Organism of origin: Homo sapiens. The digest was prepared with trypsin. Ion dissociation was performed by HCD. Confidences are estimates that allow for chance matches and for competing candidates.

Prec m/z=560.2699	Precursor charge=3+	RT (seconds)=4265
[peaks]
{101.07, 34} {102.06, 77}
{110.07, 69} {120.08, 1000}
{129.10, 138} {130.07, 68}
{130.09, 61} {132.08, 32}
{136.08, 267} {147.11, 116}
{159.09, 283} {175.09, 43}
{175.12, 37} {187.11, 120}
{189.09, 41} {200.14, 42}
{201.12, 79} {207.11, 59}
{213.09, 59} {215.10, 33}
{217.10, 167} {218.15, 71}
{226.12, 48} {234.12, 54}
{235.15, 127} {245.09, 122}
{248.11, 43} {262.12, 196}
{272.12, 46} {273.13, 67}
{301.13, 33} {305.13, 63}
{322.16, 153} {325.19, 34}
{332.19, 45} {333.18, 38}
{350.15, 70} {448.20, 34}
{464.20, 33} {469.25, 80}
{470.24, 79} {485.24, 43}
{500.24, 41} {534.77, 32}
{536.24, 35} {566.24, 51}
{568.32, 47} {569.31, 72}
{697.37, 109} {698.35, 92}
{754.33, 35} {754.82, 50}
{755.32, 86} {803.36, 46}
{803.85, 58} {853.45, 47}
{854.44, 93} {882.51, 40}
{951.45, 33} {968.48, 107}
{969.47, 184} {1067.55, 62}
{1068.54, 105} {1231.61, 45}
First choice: FNWYVDGVEVHN[Deamidated]AK (confidence 0.95)
Mods: deamidation on N12 | Chemical formula: C78H107N19O23 | Error: +5.4 ppm | Bonds covered: 11 of 13 | Neutral mass: 1677.788 Da | Residues the ladder does not order: F1-N2, G7-V8
Marked peaks: {"120.08": "imm(F)", "159.09": "imm(W)", "136.08": "imm(Y)", "262.12": "b2+", "969.47": "y9+", "129.10": "y1-H2O+", "245.09": "b2-NH3+", "187.11": "int(VD-CO)", "147.11": "y1+", "1068.54": "y10+", "854.44": "y8+", "698.35": "y6+", "470.24": "y4+", "201.12": "y2-NH3+", "102.06": "imm(E)", "569.31": "y5+", "218.15": "y2+", "110.07": "imm(H)", "273.13": "int(NW-CO)", "130.09": "y1-NH3+", "234.12": "a2+", "272.12": "int(VDG)", "1231.61": "y11+", "485.24": "y9++", "200.14": "y2-H2O+", "333.18": "y3+", "448.20": "b3+", "301.13": "int(NW)", "215.10": "int(VD)", "951.45": "y9-H2O+", "534.77": "y10++"}